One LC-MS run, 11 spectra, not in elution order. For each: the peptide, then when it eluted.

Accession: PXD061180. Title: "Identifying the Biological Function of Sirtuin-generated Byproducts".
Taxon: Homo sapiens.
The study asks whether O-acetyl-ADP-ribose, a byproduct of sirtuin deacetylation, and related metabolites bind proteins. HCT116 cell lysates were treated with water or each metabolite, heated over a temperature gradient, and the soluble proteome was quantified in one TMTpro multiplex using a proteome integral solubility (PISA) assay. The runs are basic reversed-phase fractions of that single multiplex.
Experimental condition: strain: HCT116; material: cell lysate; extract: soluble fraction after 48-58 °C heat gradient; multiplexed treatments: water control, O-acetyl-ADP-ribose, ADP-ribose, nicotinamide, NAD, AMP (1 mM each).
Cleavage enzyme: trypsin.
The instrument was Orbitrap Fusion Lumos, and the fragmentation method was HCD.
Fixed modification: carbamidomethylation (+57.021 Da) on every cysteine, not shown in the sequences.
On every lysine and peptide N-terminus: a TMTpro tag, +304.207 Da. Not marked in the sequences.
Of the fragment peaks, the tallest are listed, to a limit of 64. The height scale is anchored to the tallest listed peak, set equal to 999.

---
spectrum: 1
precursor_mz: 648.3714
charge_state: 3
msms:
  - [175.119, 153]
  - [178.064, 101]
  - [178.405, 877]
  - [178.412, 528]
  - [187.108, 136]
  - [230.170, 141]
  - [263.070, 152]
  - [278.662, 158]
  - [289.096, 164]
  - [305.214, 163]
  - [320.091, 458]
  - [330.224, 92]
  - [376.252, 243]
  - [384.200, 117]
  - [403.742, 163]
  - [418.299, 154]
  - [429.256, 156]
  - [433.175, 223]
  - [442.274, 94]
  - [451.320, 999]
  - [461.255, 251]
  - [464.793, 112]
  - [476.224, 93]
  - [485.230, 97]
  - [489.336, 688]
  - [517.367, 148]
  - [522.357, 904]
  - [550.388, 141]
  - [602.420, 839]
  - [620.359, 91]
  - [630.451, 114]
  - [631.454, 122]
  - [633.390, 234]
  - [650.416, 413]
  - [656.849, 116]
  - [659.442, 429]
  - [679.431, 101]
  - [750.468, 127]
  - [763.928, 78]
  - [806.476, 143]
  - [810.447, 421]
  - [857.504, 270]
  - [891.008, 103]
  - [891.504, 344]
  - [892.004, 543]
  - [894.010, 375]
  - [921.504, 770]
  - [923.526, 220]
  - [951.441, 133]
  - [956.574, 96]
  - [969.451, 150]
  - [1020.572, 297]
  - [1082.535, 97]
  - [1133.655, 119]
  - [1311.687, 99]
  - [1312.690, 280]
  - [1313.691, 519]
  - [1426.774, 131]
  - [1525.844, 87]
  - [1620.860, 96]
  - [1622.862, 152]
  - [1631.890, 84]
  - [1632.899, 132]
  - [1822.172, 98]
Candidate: AILGM[Oxidation]DVLCQAK, probability 99%
Fragment ions: 263.070 [M[Oxidation]D internal], 289.096 [CQ internal], 305.214 [intact tag], 320.091 [GM[Oxidation]D internal], 376.252 [b1], 433.175 [LGM[Oxidation]D internal], 451.320 [y1], 489.336 [b2], 522.357 [y2], 602.420 [b3], 633.390 [y3-NH3], 650.416 [y3], 659.442 [b4], 806.476 [b5], 810.447 [y4], 857.504 [b6-CH4SO], 921.504 [b6], 923.526 [y5], 956.574 [b7-CH4SO], 1020.572 [b7], 1133.655 [b8]
Eluted at 61.0 min

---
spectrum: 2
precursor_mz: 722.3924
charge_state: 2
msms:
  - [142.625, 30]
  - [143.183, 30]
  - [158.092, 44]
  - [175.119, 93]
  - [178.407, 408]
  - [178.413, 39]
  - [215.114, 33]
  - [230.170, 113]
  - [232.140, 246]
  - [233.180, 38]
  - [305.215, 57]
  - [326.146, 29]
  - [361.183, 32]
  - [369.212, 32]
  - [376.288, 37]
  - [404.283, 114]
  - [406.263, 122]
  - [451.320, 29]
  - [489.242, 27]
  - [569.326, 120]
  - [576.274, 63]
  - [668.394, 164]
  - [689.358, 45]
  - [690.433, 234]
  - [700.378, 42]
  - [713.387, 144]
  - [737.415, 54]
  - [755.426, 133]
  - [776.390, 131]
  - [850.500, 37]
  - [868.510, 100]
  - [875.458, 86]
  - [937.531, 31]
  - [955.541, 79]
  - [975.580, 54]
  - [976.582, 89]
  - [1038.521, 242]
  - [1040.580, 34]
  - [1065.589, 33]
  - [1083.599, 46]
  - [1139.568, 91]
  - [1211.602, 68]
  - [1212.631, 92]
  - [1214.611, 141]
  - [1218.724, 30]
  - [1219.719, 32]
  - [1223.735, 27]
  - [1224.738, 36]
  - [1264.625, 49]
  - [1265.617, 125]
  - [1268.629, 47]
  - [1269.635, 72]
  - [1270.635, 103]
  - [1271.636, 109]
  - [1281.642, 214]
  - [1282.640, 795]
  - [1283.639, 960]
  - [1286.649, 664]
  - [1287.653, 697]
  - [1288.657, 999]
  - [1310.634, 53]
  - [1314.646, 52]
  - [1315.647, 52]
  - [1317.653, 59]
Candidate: TYVSLSQEGR, probability 99%
Fragment ions: 158.092 [y1-NH3], 175.119 [y1], 215.114 [y2-NH3], 232.140 [y2], 305.215 [intact tag], 361.183 [y3], 406.263 [b1], 489.242 [y4], 569.326 [b2], 576.274 [y5], 668.394 [b3], 689.358 [y6], 713.387 [p-H2O++], 737.415 [b4-H2O], 755.426 [b4], 776.390 [y7], 850.500 [b5-H2O], 868.510 [b5], 875.458 [y8], 937.531 [b6-H2O], 955.541 [b6], 1038.521 [y9], 1065.589 [b7-H2O], 1083.599 [b7]
Eluted at 16.2 min

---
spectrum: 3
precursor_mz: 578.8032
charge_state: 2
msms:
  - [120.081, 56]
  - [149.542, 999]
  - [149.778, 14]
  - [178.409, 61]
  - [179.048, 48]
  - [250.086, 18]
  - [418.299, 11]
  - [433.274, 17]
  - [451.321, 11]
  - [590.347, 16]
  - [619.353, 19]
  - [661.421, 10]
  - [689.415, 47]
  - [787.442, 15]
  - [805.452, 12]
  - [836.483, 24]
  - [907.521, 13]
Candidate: IDGVFAAC, probability 99%
Fragment ions: 120.081 [imm(F)], 179.048 [y1], 250.086 [y2], 418.299 [b1], 590.347 [b3], 661.421 [a4], 689.415 [b4], 836.483 [b5], 907.521 [b6]
Eluted at 54.4 min

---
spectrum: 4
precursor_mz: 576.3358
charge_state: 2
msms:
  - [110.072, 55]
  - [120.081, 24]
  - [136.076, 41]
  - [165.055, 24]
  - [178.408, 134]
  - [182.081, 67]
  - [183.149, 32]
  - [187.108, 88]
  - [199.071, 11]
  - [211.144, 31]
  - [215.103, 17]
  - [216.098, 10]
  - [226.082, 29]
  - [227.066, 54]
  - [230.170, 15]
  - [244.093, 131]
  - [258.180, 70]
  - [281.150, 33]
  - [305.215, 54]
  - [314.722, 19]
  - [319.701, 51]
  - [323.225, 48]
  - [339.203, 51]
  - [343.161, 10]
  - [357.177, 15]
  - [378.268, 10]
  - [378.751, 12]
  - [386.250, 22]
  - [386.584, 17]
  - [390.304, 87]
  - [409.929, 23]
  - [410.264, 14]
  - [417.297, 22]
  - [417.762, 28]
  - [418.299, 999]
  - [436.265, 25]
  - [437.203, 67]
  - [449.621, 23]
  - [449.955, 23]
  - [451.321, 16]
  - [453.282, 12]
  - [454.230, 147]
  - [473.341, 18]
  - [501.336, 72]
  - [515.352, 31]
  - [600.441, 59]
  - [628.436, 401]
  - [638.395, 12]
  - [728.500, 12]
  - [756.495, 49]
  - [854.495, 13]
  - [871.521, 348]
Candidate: LPLQDVY, probability 99%
Fragment ions: 136.076 [imm(Y)], 182.081 [y1], 183.149 [PL-CO internal], 187.108 [DV-CO internal], 211.144 [PL internal], 215.103 [DV internal], 216.098 [QD-CO internal], 244.093 [QD internal], 281.150 [y2], 305.215 [intact tag], 339.203 [PLQ internal], 343.161 [QDV internal], 357.177 [LQD internal], 390.304 [a1], 418.299 [b1], 454.230 [PLQD internal], 515.352 [b2], 600.441 [a3], 628.436 [b3], 728.500 [a4], 756.495 [b4], 854.495 [b5-NH3], 871.521 [b5]
Eluted at 69.5 min

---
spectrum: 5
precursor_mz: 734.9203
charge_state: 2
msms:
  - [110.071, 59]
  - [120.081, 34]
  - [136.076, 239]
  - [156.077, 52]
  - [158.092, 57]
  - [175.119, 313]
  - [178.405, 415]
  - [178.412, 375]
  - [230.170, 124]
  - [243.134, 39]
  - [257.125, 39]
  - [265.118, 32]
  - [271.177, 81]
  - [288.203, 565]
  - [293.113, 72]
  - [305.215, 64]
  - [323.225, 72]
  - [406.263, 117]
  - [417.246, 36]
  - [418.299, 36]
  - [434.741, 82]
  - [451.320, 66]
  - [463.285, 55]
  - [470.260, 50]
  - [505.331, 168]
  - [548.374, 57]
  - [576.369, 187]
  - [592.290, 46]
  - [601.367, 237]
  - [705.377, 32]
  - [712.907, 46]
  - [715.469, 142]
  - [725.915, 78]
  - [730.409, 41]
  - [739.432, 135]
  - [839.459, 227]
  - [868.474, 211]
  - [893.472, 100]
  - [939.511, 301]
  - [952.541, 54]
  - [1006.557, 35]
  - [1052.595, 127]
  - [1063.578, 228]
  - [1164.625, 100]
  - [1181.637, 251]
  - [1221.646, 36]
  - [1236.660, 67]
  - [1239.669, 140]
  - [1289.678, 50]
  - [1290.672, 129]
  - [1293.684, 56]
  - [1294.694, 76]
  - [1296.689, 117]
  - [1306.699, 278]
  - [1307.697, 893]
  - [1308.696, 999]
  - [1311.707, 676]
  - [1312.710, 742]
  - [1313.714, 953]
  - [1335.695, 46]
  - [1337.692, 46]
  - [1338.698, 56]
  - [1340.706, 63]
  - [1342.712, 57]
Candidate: TGIYEALELR, probability 99%
Fragment ions: 136.076 [imm(Y)], 158.092 [y1-NH3], 175.119 [y1], 271.177 [y2-NH3], 288.203 [y2], 305.215 [intact tag], 406.263 [b1], 417.246 [y3], 463.285 [b2], 548.374 [a3], 576.369 [b3], 601.367 [y5], 725.915 [p-H2O++], 730.409 [y6], 739.432 [b4], 868.474 [b5], 893.472 [y7], 939.511 [b6], 1006.557 [y8], 1052.595 [b7], 1063.578 [y9], 1181.637 [b8]
Eluted at 58.6 min

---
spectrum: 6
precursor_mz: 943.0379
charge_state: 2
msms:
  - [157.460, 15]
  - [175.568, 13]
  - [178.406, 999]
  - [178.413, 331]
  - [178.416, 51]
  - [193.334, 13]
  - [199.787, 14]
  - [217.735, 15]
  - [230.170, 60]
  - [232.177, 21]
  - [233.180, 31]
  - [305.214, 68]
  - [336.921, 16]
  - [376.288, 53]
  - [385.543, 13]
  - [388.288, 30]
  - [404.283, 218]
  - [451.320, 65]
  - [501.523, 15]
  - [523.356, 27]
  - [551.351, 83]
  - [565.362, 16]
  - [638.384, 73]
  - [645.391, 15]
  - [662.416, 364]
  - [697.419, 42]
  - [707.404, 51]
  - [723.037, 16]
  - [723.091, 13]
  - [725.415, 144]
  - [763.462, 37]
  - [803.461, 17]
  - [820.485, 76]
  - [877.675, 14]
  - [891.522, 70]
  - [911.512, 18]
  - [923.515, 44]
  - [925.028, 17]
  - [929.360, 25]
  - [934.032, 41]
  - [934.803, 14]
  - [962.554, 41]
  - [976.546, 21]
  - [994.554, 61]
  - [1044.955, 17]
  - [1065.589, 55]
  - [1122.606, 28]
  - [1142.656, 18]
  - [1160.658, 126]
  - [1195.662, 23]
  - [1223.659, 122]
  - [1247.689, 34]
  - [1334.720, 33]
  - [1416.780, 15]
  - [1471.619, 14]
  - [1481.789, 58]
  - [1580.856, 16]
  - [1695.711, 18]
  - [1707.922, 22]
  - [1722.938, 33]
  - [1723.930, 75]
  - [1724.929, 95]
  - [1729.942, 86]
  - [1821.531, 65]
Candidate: VFSSPTAAGTPNK, probability 99%
Fragment ions: 305.214 [intact tag], 376.288 [a1], 404.283 [b1], 451.320 [y1], 523.356 [a2], 551.351 [b2], 565.362 [y2], 638.384 [b3], 645.391 [y3-NH3], 662.416 [y3], 697.419 [a4], 707.404 [b4-H2O], 725.415 [b4], 763.462 [y4], 803.461 [y5-NH3], 820.485 [y5], 891.522 [y6], 923.515 [b6], 934.032 [p-H2O++], 962.554 [y7], 976.546 [b7-H2O], 994.554 [b7], 1065.589 [b8], 1122.606 [b9], 1142.656 [y9-H2O], 1160.658 [y9], 1195.662 [a10], 1223.659 [b10], 1247.689 [y10], 1334.720 [y11], 1481.789 [y12]
Eluted at 31.2 min

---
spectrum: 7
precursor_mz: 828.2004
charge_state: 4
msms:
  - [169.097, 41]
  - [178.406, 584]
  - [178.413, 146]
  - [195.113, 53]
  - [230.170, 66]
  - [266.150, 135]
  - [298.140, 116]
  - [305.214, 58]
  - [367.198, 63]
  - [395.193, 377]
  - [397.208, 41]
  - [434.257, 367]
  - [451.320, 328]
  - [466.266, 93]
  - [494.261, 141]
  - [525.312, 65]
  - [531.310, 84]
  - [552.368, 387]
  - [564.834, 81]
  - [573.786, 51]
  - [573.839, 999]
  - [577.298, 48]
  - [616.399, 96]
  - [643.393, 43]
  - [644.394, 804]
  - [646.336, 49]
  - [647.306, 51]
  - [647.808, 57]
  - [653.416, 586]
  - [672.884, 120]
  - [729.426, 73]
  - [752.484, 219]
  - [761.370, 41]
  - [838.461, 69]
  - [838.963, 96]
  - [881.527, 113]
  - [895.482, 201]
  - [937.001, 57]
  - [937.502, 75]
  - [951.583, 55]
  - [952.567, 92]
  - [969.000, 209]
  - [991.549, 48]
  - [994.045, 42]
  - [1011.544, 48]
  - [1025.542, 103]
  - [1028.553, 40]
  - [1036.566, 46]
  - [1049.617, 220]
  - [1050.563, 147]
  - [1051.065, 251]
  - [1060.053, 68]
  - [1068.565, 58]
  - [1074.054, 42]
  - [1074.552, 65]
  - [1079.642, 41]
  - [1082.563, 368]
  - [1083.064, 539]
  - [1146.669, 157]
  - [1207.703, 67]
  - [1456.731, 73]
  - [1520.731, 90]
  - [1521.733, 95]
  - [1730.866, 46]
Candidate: EPLPPIQQHIW[Dioxidation]NM[Oxidation]LNPPAEVTTK, probability 90%
Fragment ions: 169.097 [PA internal], 195.113 [PP internal], 266.150 [PPA internal], 298.140 [PAE internal], 305.214 [intact tag], 395.193 [PPAE internal], 397.208 [PAEV internal], 434.257 [b1], 451.320 [y1], 494.261 [PPAEV internal], 525.312 [y7++], 531.310 [b2], 552.368 [y2], 564.834 [y8-H2O++], 573.839 [y8++], 616.399 [a3], 644.394 [b3], 653.416 [y3], 672.884 [b9++], 729.426 [b10++], 752.484 [y4], 838.461 [b11++], 838.963 [b11++ M+1], 881.527 [y5], 895.482 [b12++], 951.583 [b6], 952.567 [y6], 969.000 [b13++], 1025.542 [b14++], 1049.617 [y7], 1074.054 [b15-NH3++], 1074.552 [b15-NH3++ M+1], 1079.642 [b7], 1082.563 [b15++], 1083.064 [b15++ M+1], 1146.669 [y8], 1207.703 [b8]
Eluted at 75.1 min

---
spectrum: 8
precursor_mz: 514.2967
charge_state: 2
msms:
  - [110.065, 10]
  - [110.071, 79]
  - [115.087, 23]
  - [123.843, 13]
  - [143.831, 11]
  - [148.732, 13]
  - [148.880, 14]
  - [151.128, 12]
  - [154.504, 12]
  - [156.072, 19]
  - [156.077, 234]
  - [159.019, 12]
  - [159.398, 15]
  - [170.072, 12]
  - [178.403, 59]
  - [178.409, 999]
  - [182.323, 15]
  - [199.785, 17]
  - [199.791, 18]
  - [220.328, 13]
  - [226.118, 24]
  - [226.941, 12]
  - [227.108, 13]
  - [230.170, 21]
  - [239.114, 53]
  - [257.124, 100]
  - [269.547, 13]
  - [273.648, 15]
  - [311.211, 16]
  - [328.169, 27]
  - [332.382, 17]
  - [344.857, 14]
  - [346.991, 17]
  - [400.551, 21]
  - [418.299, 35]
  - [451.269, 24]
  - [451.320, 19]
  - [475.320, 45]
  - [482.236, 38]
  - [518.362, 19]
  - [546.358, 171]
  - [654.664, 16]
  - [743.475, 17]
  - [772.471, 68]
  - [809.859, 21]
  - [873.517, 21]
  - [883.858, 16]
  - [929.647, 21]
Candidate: LGAPQTH, probability 95%
Fragment ions: 110.071 [imm(H)], 156.077 [y1], 226.118 [GAP internal], 239.114 [y2-H2O], 257.124 [y2], 418.299 [b1], 475.320 [b2], 482.236 [y4], 518.362 [a3], 546.358 [b3]
Eluted at 11.4 min

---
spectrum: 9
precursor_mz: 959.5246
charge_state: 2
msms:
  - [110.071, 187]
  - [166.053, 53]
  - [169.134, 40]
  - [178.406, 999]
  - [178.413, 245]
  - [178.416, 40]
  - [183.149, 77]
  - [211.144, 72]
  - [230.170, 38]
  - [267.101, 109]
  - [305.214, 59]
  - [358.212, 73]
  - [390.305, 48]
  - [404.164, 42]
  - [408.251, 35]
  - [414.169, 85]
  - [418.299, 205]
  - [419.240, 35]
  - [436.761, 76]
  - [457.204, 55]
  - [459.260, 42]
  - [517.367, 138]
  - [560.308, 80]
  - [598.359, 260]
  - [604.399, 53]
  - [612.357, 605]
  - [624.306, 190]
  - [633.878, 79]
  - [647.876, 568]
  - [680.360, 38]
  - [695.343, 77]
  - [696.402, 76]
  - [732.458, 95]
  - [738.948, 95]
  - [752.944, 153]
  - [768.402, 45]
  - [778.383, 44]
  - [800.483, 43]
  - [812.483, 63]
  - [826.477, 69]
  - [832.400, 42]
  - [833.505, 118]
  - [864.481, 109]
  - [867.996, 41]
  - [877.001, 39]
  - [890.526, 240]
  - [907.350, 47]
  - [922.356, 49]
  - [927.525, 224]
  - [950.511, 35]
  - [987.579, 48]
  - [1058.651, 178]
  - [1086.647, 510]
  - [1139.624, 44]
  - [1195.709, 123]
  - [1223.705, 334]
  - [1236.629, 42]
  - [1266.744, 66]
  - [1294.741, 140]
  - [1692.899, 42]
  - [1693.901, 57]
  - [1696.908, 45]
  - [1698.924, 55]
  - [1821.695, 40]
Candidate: LVSQTGPVHAPIFTM[Oxidation], probability 99%
Fragment ions: 110.071 [imm(H)], 166.053 [y1], 183.149 [PI-CO internal], 211.144 [PI internal], 267.101 [y2], 305.214 [intact tag], 358.212 [PIF internal], 390.305 [a1], 414.169 [y3], 418.299 [b1], 419.240 [HAPI internal], 459.260 [PIFT internal], 517.367 [b2], 560.308 [y5-CH4SO], 604.399 [b3], 612.357 [b9++], 624.306 [y5], 647.876 [b10++], 695.343 [y6], 696.402 [b11++], 732.458 [b4], 752.944 [b12++], 768.402 [y7-CH4SO], 826.477 [b13++], 832.400 [y7], 833.505 [b5], 867.996 [b14-H2O++], 877.001 [b14++], 890.526 [b6], 927.525 [p-CH4SO++], 950.511 [p-H2O++], 987.579 [b7], 1058.651 [a8], 1086.647 [b8], 1195.709 [a9], 1223.705 [b9], 1266.744 [a10], 1294.741 [b10]
Eluted at 65.1 min

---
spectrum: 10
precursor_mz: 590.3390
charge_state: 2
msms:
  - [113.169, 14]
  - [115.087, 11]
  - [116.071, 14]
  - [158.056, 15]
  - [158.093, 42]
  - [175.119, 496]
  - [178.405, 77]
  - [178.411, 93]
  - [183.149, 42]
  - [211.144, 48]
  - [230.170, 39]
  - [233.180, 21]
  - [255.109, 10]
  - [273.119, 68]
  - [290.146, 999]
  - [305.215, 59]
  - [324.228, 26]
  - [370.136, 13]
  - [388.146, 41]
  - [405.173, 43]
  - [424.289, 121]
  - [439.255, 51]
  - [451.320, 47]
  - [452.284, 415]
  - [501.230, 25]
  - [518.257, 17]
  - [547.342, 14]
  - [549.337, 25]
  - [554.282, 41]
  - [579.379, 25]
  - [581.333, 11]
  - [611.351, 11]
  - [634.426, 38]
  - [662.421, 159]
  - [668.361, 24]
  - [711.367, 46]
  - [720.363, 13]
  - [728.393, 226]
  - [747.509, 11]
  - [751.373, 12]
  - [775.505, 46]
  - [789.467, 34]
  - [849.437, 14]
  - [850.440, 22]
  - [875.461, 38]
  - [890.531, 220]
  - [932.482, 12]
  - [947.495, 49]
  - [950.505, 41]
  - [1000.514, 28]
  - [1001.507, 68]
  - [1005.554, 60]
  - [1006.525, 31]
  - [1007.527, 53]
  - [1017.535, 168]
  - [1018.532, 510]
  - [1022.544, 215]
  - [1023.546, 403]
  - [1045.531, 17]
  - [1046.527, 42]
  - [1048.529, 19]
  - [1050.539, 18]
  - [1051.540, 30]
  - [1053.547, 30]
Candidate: FPIIDDR, probability 99%
Fragment ions: 158.093 [y1-NH3], 175.119 [y1], 183.149 [PI-CO internal], 211.144 [PI internal], 273.119 [y2-NH3], 290.146 [y2], 305.215 [intact tag], 324.228 [PII internal], 388.146 [y3-NH3], 405.173 [y3], 424.289 [a1], 439.255 [PIID internal], 452.284 [b1], 501.230 [y4-NH3], 518.257 [y4], 549.337 [b2], 554.282 [PIIDD internal], 581.333 [p-H2O++], 634.426 [a3], 662.421 [b3], 711.367 [y6-NH3], 728.393 [y6], 747.509 [a4], 775.505 [b4], 890.531 [b5], 1005.554 [b6]
Eluted at 49.5 min

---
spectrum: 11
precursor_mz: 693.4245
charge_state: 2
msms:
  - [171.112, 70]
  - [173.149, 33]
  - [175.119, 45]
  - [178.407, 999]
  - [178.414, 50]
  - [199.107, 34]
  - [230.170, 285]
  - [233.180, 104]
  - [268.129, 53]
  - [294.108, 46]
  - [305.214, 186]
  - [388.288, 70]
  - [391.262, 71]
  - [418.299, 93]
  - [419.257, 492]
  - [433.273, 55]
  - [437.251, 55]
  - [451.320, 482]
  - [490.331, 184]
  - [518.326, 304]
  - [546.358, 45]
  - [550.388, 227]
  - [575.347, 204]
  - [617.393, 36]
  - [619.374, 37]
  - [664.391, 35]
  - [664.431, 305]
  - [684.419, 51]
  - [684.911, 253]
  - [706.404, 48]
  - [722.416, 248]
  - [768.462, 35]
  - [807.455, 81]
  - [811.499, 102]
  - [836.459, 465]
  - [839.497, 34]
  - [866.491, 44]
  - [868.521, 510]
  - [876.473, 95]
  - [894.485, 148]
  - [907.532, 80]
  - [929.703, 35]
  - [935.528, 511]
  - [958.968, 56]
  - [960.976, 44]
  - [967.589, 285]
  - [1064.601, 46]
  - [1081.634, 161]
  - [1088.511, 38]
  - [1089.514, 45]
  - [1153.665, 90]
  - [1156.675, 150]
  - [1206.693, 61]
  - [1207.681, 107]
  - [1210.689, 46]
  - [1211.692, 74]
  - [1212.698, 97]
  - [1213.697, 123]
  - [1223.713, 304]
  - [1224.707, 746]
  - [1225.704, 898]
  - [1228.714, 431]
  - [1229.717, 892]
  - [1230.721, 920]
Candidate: NVGFNVK, probability 99%
Fragment ions: 305.214 [intact tag], 391.262 [a1], 419.257 [b1], 451.320 [y1], 490.331 [a2], 518.326 [b2], 550.388 [y2], 575.347 [b3], 664.431 [y3], 684.419 [p-H2O++], 684.911 [p-NH3++], 722.416 [b4], 811.499 [y4], 836.459 [b5], 868.521 [y5], 907.532 [a6], 935.528 [b6], 967.589 [y6]
Eluted at 32.1 min